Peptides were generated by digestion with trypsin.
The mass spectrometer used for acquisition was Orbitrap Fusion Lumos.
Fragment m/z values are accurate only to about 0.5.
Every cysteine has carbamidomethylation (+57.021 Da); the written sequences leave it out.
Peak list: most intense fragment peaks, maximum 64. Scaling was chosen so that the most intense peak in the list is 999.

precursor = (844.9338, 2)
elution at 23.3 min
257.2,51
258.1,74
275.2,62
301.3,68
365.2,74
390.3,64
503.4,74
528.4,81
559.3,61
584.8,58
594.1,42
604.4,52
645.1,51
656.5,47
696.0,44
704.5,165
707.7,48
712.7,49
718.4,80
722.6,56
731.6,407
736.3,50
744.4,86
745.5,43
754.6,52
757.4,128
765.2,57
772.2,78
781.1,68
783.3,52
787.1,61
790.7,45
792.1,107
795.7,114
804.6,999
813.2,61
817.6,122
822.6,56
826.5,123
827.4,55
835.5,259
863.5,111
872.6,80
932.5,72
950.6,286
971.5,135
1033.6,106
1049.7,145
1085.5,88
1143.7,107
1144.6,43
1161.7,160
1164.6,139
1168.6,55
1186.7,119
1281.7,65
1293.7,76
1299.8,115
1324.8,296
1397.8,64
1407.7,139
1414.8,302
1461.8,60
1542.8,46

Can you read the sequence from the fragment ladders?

Precursor at m/z 844.9338 and 2+, hence neutral mass 1687.853 Da.

Stepping through the y ions from the C-terminus, beginning from water plus a proton (19.018):
y2 275.2: +256.2 = a mass that would fit K/Q + K/Q
y3 390.3: +115.1 = D
y4 503.4: +113.1 = L/I
y5 604.4: +101.0 = T
y6 718.4: +114.0 = N
y7 817.6: +99.2 = V
y8 932.5: +114.9 = D
y9 1033.6: +101.1 = T
y10 1161.7: +128.1 = K/Q
y11 1324.8: +163.1 = Y
y12 1461.8: +137.0 = H
Going from the last y ion to the whole peptide (MH+): 227.1 = a gap that may be A + R, or K/Q + V, or L/I + N (this step gives no order)

b ions: N-terminus first, starting mass one proton (1.007):
b? 365.2: +364.2 = a gap of unknown composition
b? 528.4: +163.2 = Y
b? 656.5: +128.1 = K/Q
b? 757.4: +100.9 = T
b? 872.6: +115.2 = D
b? 971.5: +98.9 = V
b? 1085.5: +114.0 = N
b? 1186.7: +101.2 = T
b? 1299.8: +113.1 = L/I
b? 1414.8: +115.0 = D
(MH+ - H2O) less the final b ion: 256.0 = a mass that would fit K/Q + K/Q

Reading, N- to C-terminus: [227.1 Da]HY(K/Q)TDVNTLD[256.2 Da] (unresolved stretches are given as masses). L is written for L/I.

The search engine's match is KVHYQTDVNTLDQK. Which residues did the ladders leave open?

227.1 = KV (calculated 227.163)
256.2 = QK (calculated 256.154)
Its calculated mass is 1687.853 Da, and the precursor gives 1687.853.

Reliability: firm, 99%
Peak assignments: 731.6 (y12 2+) | 1414.8 (b12) | 1324.8 (y11) | 1161.7 (y10) | 971.5 (b8) | 757.4 (b6) | 817.6 (y7) | 1186.7 (b10) | 1299.8 (b11) | 1143.7 (y10-H2O) | 1033.6 (y9) | 1085.5 (b9) | 528.4 (b4) | 718.4 (y6) | 872.6 (b7) | 365.2 (b3) | 503.4 (y4) | 258.1 (y2-NH3) | 932.5 (y8) | 781.1 (y13 2+) | 1281.7 (b11-H2O) | 390.3 (y3) | 1397.8 (b12-NH3) | 275.2 (y2) | 1461.8 (y12) | 1168.6 (b10-H2O) | 604.4 (y5) | 257.2 (y2-H2O) | 656.5 (b5)